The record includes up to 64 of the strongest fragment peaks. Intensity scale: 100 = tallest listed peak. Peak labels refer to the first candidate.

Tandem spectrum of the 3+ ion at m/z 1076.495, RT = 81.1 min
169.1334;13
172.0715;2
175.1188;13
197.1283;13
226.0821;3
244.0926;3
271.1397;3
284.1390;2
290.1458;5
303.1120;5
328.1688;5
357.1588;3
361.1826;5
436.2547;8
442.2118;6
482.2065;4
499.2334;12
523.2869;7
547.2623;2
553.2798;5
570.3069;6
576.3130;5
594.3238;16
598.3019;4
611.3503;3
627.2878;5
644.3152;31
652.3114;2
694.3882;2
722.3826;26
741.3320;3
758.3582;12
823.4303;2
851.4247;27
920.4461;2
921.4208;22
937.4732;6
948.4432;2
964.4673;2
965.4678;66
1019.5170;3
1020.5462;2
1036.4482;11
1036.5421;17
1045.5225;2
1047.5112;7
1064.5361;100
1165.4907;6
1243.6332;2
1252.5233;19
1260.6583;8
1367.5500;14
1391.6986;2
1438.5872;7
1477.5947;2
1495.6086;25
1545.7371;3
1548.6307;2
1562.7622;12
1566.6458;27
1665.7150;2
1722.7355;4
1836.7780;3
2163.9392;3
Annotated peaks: 175.12 -> y1, 290.15 -> y2, 361.18 -> y3, 547.26 -> y4, 644.32 -> y5, 758.36 -> y6, 921.42 -> y7, 1036.45 -> y8, 1165.49 -> y9, 1252.52 -> y10, 1367.55 -> y11, 1438.59 -> y12, 1495.61 -> y13, 1566.65 -> y14, 1665.72 -> y15, 1722.74 -> y16, 1836.78 -> y17, 2163.94 -> y20, 436.25 -> b1, 523.29 -> b2, 594.32 -> b3, 722.38 -> b4, 851.42 -> b5, 965.47 -> b6, 1064.54 -> b7, 1260.66 -> b9, 1391.70 -> b10, 1562.76 -> b12, 627.29 -> y5-17, 741.33 -> y6-17, 1477.59 -> y13-18, 1548.63 -> y14-18, 576.31 -> b3-18, 948.44 -> b6-17, 1047.51 -> b7-17, 1243.63 -> b9-17, 1545.74 -> b12-17, 694.39 -> a4, 823.43 -> a5, 937.47 -> a6, 1036.54 -> a7, 169.13 -> internal VP-28, 172.07 -> internal NG, 197.13 -> internal VP, 226.08 -> internal EN-18, 244.09 -> internal EN, 271.14 -> internal NGV, 284.14 -> internal PW, 303.11 -> internal MNG, 328.17 -> internal PVM, 442.21 -> internal PVMN, 499.23 -> internal PVMNG, 598.30 -> internal PVMNGV
Best candidate: [TMTpro]-MSAQENVPVMNGVAGADSEDYNPWADR
Probability correct: 99%
Chemical formula: C130[13C]7H208N36[15N]2O48S2
Bonds covered: 25 of 26
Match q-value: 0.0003
Organism: Rattus norvegicus
Observed mass: 3226.463 Da

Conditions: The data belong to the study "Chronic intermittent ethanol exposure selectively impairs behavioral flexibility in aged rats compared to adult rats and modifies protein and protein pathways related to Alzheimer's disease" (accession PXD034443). The sample was sourced from Rattus norvegicus. Proteins were proteolysed with trypsin. The instrument in this experiment was Q Exactive HF.